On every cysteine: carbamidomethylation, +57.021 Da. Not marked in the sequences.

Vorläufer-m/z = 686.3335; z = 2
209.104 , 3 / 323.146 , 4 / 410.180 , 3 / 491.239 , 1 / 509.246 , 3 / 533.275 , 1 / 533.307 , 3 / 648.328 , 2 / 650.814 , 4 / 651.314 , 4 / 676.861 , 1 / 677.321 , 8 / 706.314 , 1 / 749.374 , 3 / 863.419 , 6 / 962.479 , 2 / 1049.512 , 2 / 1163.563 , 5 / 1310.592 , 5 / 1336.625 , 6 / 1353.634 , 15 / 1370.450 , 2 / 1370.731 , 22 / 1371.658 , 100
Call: AHNSVNTDTLSGR
Est. probability: 0.99
Modifications: none; Formula: C54H90N20O22; Calculated monoisotopic mass: 1370.6539 Da; Cleavages seen: 8 of 12; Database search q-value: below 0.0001; Observed mass: 1370.652 Da
Peak assignments:
209.104 , 3 = b2 / 323.146 , 4 = b3 / 410.180 , 3 = b4 / 491.239 , 1 = b5-H2O / 509.246 , 3 = b5 / 533.275 , 1 = none / 533.307 , 3 = y5 / 648.328 , 2 = y6 / 650.814 , 4 = y12++ / 651.314 , 4 = y12++ isotope / 676.861 , 1 = none / 677.321 , 8 = parent-H2O++ / 706.314 , 1 = b7-H2O / 749.374 , 3 = y7 / 863.419 , 6 = y8 / 962.479 , 2 = y9 / 1049.512 , 2 = y10 / 1163.563 , 5 = y11 / 1310.592 , 5 = none / 1336.625 , 6 = none / 1353.634 , 15 = none / 1370.450 , 2 = none / 1370.731 , 22 = none / 1371.658 , 100 = parent

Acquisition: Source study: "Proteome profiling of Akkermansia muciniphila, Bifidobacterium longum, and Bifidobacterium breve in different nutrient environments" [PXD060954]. The origin of the sample is Akkermansia muciniphila ATCC BAA-835. The sample: strain: ATCC BAA-835; treatment: monoculture; medium: BHI base medium; material: cell pellet; time: 24 h. Digested with trypsin. Acquisition instrument: timsTOF Pro.